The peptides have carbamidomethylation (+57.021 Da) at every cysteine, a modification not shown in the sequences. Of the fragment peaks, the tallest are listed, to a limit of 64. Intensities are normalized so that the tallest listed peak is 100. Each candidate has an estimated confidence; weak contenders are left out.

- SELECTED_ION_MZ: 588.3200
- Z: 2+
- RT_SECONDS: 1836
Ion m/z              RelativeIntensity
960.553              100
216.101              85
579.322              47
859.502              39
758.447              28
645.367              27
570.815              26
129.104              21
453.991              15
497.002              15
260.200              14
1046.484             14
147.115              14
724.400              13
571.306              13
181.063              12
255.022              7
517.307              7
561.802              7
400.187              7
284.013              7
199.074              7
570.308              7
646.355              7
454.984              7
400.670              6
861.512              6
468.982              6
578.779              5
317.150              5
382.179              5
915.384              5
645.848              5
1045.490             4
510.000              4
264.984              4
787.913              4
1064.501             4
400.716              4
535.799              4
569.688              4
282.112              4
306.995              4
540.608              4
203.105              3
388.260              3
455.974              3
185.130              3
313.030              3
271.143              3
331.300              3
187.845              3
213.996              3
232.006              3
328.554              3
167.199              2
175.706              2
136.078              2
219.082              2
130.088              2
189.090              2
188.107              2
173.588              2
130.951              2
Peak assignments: {"y1 +K": 147.115, "y2 +L": 260.200, "y3 +Q": 388.260, "y4 +E": 517.307, "y5 +Q": 645.367, "y6 +L": 758.447, "y7 +T": 859.502, "y8 +T": 960.553, "b2 +SQ": 216.101, "b3 +T": 317.150, "y1-H2O": 129.104, "y1-NH3": 130.088, "y9-H2O 2+": 535.799, "b2-NH3": 199.074, "b4-H2O": 400.187, "a2": 188.107, "prec-H2O 2+": 579.322, "int(TT)": 203.105}
Rank 1: SQTTLQEQLK
Certainty: very strong
Mods: none; Elemental formula: C49H86N14O19; Share of listed intensity explained: 61%; Bond coverage: 8 of 9; Protein: Rho guanine nucleotide exchange factor 39 (ARHGEF39, Q8N4T4); Order taken from the database: S1-Q2

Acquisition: Sample species: Homo sapiens. The proteins were cleaved with trypsin. Precursors were fragmented using HCD.